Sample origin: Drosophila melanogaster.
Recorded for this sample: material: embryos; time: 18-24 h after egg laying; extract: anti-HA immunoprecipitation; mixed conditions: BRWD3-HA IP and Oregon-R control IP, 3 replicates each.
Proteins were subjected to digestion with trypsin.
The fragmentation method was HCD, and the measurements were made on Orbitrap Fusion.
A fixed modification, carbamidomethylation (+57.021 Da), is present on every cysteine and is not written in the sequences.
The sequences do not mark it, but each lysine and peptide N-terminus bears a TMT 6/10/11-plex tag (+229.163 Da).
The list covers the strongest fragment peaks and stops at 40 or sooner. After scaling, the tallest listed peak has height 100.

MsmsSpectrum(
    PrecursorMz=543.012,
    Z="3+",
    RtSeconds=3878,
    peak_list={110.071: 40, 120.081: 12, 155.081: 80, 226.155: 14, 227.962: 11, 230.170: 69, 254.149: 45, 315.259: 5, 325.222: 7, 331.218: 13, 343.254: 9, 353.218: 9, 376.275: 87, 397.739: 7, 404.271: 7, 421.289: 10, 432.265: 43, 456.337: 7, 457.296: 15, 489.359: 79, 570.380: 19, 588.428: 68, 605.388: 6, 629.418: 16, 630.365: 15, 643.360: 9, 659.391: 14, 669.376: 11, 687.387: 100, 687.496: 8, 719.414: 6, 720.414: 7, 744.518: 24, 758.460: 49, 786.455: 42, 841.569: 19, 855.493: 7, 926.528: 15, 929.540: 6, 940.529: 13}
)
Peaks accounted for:
- internal-PG, 155.081
- cleaved tag, 230.170
- internal-GVP, 254.149
- b1, 331.218
- internal-VPGV, 353.218
- y1, 376.275
- a2, 404.271
- y6^2, 421.289
- b2, 432.265
- y2, 489.359
- y3, 588.428
- b4, 630.365
- a5, 659.391
- b5-18, 669.376
- b5, 687.387
- y4, 687.496
- y5, 744.518
- a6, 758.460
- b6, 786.455
- y6, 841.569
- b8, 940.529
Putative IDs:
- TTPTGVPGVVLK [0.99]
Mods: only the fixed ones | Formula: C69[13C]8H133N15[15N]2O20 | Calculated monoisotopic mass: 1626.0122 Da | Bonds covered: 10 of 11 | Protein: Tyrosine-protein kinase Src64B (Src64B, P00528) | Residues: 86-97 | Species: Drosophila melanogaster